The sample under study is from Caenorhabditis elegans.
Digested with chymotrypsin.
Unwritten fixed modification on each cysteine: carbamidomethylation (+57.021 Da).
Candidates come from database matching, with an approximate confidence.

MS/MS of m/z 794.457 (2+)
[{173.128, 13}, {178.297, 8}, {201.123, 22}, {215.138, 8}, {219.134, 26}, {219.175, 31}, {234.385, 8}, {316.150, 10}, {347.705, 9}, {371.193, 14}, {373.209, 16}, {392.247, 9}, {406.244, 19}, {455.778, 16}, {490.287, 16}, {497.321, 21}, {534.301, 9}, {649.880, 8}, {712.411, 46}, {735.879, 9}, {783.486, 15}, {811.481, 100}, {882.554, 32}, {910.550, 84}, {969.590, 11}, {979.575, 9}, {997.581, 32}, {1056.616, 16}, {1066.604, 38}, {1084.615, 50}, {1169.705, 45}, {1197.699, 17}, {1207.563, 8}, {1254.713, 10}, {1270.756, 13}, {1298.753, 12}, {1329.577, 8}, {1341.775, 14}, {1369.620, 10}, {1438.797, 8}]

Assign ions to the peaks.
{"b7+": 811.481, "b8+": 910.550, "b10+": 1084.615, "b6+": 712.411, "a11+": 1169.705, "b10-H2O+": 1066.604, "a8+": 882.554, "b9+": 997.581, "y2+": 219.134, "y2-H2O+": 201.123, "b4+": 497.321, "b7++": 406.244, "b11+": 1197.699, "a10+": 1056.616, "b8++": 455.778, "b9-H2O++": 490.287, "y4-H2O+": 373.209, "a7+": 783.486, "a12+": 1270.756, "b12+": 1298.753, "a9+": 969.590, "b10-NH3++": 534.301, "b9-H2O+": 979.575, "b12++": 649.880, "b14-H2O+": 1438.797, "internal IT": 215.138}

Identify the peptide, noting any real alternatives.
NRIISQVVSSITASL - 99%

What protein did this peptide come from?
Tubulin alpha-2 chain (tba-2, P34690), residues 226 to 240 (not unique: other genes encoding it, 3).

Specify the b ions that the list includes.
b4, b6, b7, b8, b9, b10, b11 and b12.

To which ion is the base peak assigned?
The signal at m/z 811.481 corresponds to b7+, namely the first 7 residues (NRIISQV), charge 1+.

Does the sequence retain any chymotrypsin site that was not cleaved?
No missed sites.